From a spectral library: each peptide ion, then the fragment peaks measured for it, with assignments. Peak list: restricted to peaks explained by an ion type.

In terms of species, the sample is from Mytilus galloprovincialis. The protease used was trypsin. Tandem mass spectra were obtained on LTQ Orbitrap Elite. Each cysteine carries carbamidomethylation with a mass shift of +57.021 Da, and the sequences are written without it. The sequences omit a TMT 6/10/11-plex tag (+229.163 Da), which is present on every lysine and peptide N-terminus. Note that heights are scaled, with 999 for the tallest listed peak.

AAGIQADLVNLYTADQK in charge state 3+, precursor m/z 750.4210
101.070	66	immonium Q
136.076	107	immonium Y
230.170	256	cleaved tag
376.277	136	y1
429.265	265	b3
504.335	141	y2
514.352	98	a4
542.349	369	b4
619.359	133	y3
670.407	125	b5
690.396	61	y4
741.442	77	b6
774.419	999	y5-17
791.442	151	y5
845.456	851	y13-18(2+)
856.471	728	b7
954.503	120	y6
969.546	113	b8
Assignment confidence: firm, 98%

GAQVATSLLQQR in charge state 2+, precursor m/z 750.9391
101.070	78	immonium Q
158.092	124	y1-17
175.119	379	y1
230.170	999	cleaved tag
259.197	65	a1
286.151	135	y2-17
287.191	167	b1
299.170	52	internal AQV
303.177	83	y2
330.234	143	a2
358.230	258	b2
414.208	108	y3-17
431.236	78	y3
458.291	111	a3
486.288	435	b3
544.319	54	y4
557.359	130	a4
585.355	307	b4
656.392	300	b5
744.431	64	y6
757.437	112	b6
826.461	165	b7-18
844.472	309	b7
916.517	160	y8
1015.581	131	y9
1500.861	245	precursor
Assignment confidence: firm, 99%

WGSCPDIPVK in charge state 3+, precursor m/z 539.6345
133.043	182	immonium C(cam)
159.092	57	immonium W
185.092	119	internal PD-28
213.087	255	internal PD
230.170	425	cleaved tag
376.275	515	y1
388.254	80	a1
416.250	127	b1
473.271	147	b2
475.344	379	y2
532.307	170	a3
542.291	131	b3-18
560.303	301	b3
572.396	999	y3
692.337	317	a4
720.334	303	b4
932.411	556	b6
1045.495	198	b7
Assignment confidence: firm, 99%